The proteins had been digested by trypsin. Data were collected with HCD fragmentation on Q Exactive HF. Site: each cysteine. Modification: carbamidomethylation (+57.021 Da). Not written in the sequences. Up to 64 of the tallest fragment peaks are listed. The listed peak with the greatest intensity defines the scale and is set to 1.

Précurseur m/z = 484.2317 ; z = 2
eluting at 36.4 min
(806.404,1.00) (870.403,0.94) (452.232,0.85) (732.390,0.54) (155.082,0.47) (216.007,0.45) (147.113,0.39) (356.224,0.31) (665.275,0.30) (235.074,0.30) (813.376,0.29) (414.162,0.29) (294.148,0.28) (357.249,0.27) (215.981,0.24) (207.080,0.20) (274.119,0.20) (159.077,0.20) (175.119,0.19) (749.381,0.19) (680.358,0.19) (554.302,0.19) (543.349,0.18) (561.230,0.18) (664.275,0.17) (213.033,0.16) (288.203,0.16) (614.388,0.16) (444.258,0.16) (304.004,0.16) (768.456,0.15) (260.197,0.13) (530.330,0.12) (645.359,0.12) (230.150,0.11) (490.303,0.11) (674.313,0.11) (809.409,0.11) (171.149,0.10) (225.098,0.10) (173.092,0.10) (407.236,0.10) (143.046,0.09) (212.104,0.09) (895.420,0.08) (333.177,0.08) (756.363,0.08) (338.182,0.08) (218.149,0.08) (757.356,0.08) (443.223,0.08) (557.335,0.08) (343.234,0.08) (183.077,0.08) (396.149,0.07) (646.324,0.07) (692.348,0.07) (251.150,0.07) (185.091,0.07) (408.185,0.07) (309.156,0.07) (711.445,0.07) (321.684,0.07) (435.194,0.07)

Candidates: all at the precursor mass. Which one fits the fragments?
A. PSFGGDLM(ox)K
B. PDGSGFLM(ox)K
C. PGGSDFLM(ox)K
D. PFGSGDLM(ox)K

The answer is C. How many b and y ions match? 7 for A, 8 for B, 12 for C and 6 for D.

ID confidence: almost certain
Peak assignments:
* 147.113 = y1
* 155.082 = b2
* 212.104 = b3
* 230.150 = y2-CH4SO
* 294.148 = y2
* 343.234 = y3-CH4SO
* 396.149 = b5-H2O
* 407.236 = y3
* 414.162 = b5
* 452.232 = p-CH4SO++
* 490.303 = y4-CH4SO
* 554.302 = y4
* 561.230 = b6
* 646.324 = a7
* 674.313 = b7
* 749.381 = y7-CH4SO
* 756.363 = y6
* 757.356 = b8-CH4SO
* 806.404 = y8-CH4SO
* 813.376 = y7
* 870.403 = y8